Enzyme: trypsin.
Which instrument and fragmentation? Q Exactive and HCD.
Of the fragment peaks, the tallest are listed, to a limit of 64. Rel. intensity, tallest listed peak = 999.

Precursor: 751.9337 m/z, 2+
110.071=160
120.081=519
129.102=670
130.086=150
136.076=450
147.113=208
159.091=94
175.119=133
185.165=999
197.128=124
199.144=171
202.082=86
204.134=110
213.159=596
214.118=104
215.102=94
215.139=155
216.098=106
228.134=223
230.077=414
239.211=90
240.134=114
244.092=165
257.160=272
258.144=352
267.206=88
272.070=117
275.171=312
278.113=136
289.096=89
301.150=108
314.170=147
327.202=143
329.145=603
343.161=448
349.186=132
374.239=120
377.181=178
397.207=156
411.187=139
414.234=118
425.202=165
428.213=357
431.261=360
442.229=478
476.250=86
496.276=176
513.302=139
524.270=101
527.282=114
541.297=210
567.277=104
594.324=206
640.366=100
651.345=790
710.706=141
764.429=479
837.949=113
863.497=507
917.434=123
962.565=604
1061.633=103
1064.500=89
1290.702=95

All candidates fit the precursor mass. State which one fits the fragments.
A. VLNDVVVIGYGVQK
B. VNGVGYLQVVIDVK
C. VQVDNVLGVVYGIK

A
Matched b and y ions: 16 for A, 2 for B and 5 for C.

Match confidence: very high
Peaks accounted for: [(185.165, "a(2)"), (651.345, "y(6)"), (129.102, "y(1)-H2O"), (962.565, "y(9)"), (329.145, "NDV internal"), (213.159, "b(2)"), (863.497, "y(8)"), (764.429, "y(7)"), (442.229, "b(4)"), (136.076, "imm. Y"), (343.161, "LND internal"), (230.077, "ND internal"), (431.261, "y(4)"), (428.213, "NDVV internal"), (258.144, "y(2)-NH3"), (275.171, "y(2)"), (257.160, "y(2)-H2O"), (228.134, "LN internal"), (541.297, "b(5)"), (147.113, "y(1)"), (594.324, "y(5)"), (377.181, "GYGV internal"), (199.144, "VV internal"), (425.202, "b(4)-NH3"), (130.086, "y(1)-NH3"), (314.170, "DVV internal"), (327.202, "b(3)"), (513.302, "a(5)"), (278.113, "GYG internal"), (374.239, "y(3)"), (414.234, "y(4)-NH3"), (1061.633, "y(10)"), (524.270, "b(5)-NH3"), (640.366, "b(6)"), (1290.702, "y(12)"), (215.102, "DV internal"), (202.082, "ND-CO internal")]